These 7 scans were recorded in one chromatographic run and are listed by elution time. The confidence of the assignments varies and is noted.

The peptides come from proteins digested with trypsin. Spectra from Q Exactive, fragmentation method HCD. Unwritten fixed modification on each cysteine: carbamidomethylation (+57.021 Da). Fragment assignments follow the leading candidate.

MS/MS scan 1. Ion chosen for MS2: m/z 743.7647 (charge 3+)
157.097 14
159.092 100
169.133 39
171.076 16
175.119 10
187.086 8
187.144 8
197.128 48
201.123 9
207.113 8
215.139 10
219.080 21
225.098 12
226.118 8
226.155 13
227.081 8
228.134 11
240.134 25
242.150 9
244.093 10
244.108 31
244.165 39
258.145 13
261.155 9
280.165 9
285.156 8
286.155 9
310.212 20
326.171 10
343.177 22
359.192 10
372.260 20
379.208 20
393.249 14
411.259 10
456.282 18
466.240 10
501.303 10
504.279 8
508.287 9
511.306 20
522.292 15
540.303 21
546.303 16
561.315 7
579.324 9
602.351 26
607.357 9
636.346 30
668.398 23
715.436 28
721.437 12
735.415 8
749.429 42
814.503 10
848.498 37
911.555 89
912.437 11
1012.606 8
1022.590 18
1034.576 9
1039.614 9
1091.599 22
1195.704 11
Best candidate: no peptide assigned

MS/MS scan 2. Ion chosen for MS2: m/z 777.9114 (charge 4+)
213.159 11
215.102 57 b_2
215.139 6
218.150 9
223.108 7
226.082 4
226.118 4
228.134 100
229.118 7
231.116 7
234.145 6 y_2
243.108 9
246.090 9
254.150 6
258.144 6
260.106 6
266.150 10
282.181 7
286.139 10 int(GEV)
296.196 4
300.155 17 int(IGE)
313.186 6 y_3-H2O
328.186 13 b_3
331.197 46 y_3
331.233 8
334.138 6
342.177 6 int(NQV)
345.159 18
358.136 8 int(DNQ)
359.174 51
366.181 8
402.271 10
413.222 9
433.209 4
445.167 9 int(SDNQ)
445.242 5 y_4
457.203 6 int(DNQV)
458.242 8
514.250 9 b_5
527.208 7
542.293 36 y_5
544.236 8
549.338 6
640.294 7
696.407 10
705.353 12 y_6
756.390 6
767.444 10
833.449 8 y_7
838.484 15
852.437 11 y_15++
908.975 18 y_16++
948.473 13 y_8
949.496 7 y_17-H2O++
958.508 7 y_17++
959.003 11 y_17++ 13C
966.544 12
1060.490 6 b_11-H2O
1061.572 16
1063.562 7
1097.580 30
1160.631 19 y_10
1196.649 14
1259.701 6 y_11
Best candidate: DVIGEVSYGASLVLSDNQVVIDKYPNPSK as its M+2 isotope - firm, 99%
PTMs: none | Matched intensity: 42% | Backbone bonds with an ion: 15 of 28 | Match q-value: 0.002 | Residues whose order the peaks leave open: D1-V2, G4-E5, V6-L12, S15-Q18, V20-I21, S28-K29

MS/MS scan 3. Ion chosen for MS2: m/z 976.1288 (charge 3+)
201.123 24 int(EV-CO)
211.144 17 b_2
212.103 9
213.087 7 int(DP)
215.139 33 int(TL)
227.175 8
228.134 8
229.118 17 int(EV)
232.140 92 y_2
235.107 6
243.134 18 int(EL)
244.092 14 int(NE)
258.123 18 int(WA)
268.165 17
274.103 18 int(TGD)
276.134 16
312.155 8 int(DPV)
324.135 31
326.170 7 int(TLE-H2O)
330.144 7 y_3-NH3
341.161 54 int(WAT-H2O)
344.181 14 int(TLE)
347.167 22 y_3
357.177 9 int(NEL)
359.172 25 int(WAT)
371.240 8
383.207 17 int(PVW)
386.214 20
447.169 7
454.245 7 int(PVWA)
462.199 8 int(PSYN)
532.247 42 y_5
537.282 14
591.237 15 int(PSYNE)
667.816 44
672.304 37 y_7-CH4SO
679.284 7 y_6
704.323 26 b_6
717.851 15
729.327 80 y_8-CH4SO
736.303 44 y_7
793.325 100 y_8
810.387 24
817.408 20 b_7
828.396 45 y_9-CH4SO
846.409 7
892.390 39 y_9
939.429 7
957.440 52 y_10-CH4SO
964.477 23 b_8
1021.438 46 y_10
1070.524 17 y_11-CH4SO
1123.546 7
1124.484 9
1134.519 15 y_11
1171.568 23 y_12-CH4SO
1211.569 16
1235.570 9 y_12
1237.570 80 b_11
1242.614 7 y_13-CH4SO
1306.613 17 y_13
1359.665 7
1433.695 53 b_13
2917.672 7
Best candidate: IPSYNELFTGDPVWATLEVGGM[Oxidation]GQDGR as its M+1 isotope - firm, 99%
PTMs: oxidation on M22 | Matched intensity: 81% | Backbone bonds with an ion: 17 of 26 | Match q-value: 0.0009 | Residues whose order the peaks leave open: I1-P2, S3-E6, T9-D11, P12-V13, G23-Q24, G26-R27

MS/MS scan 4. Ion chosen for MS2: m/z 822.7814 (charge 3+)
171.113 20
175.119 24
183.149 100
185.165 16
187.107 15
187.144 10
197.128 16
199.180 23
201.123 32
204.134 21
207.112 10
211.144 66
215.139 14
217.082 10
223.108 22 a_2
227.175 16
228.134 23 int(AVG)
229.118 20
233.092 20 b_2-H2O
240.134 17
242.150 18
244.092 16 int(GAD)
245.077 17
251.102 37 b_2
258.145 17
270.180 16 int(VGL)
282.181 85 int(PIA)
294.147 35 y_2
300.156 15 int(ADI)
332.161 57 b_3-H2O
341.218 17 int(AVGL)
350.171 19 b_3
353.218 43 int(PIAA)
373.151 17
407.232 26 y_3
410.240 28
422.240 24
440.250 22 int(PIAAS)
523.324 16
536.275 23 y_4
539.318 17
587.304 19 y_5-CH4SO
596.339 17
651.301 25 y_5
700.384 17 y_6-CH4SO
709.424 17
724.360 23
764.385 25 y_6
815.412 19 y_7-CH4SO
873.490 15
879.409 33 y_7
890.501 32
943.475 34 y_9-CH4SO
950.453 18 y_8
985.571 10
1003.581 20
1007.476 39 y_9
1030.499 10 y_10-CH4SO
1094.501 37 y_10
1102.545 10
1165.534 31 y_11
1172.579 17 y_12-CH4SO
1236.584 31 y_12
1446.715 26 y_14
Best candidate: YSVLTAVGLLPIAASGADIDELM[Oxidation]K as its M+3 isotope - firm, 99%
PTMs: oxidation on M23 | Matched intensity: 54% | Backbone bonds with an ion: 14 of 23 | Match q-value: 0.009 | Residues whose order the peaks leave open: Y1-S2, L4-L10, P11-I12, M23-K24

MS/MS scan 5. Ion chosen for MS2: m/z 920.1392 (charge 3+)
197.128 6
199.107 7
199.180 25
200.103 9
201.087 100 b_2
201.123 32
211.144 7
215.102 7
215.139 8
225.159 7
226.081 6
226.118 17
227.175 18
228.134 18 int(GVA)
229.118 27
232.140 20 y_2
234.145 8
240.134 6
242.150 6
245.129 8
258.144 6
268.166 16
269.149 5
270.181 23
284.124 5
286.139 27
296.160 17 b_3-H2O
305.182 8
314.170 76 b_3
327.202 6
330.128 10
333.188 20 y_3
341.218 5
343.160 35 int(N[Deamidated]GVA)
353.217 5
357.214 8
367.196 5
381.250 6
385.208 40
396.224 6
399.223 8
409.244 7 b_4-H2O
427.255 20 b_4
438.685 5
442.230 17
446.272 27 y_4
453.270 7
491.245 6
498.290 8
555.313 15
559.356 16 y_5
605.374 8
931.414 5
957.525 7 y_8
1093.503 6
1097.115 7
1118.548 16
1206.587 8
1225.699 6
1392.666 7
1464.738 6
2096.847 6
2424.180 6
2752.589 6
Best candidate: EAIILATENDAGN[Deamidated]GVAM[Oxidation]LFNHLLTGR as its M+1 isotope - tentative, 60% / EAIILATENDAGNGVAM[Oxidation]LFNHLLTGR as its M+2 isotope - speculative, 15% / EAIILATEN[Deamidated]DAGNGVAM[Oxidation]LFNHLLTGR as its M+1 isotope - speculative, 10%

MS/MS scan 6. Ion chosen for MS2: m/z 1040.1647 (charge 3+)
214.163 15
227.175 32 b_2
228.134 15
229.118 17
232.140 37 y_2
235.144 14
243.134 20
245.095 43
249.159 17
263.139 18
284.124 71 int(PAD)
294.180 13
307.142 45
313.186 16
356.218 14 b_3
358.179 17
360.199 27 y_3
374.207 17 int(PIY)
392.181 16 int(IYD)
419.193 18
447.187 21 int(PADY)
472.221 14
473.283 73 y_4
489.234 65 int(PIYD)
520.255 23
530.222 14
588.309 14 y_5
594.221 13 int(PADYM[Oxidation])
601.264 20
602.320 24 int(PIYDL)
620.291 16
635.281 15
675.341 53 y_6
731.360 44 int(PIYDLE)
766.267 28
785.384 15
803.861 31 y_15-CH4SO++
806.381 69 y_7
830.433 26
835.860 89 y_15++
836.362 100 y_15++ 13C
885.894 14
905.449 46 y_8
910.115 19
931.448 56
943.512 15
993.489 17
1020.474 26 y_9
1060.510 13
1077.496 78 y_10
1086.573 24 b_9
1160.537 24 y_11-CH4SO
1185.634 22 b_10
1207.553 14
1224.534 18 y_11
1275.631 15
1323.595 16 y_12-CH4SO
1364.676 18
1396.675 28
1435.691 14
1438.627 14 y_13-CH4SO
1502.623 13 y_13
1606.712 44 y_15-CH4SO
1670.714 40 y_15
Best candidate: ILEPIYDLEVYVPADYM[Oxidation]GDVMSDLQGR as its M+1 isotope - firm, 99%
PTMs: oxidation on M17 | Matched intensity: 64% | Backbone bonds with an ion: 16 of 26 | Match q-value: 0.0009 | Residues whose order the peaks leave open: P4-E9, Y11-V12, P13-A14, D15-Y16, G26-R27

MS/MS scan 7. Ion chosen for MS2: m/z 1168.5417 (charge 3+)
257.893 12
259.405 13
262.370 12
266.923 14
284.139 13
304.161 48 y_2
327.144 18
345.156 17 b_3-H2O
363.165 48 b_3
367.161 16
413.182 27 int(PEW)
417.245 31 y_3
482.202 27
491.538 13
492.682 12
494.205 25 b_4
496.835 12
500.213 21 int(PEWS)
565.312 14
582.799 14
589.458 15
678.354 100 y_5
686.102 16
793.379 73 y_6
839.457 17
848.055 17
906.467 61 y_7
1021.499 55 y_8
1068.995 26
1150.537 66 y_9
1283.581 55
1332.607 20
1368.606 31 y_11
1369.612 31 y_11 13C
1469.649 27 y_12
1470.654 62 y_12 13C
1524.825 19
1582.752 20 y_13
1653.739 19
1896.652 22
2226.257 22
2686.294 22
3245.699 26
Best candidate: FSQMLTNN[Deamidated]GINQPEWSALTSMEDIDNFIER as its M+2 isotope - tentative, 55% / FSQMLTNNGIN[Deamidated]QPEWSALTSMEDIDNFIER as its M+2 isotope - speculative, 15% / FSQMLTN[Deamidated]NGINQPEWSALTSMEDIDNFIER as its M+2 isotope - speculative, 10% / FSQMLTNNGINQPEWSALTSMEDIDNFIER as its M+3 isotope - speculative, 5%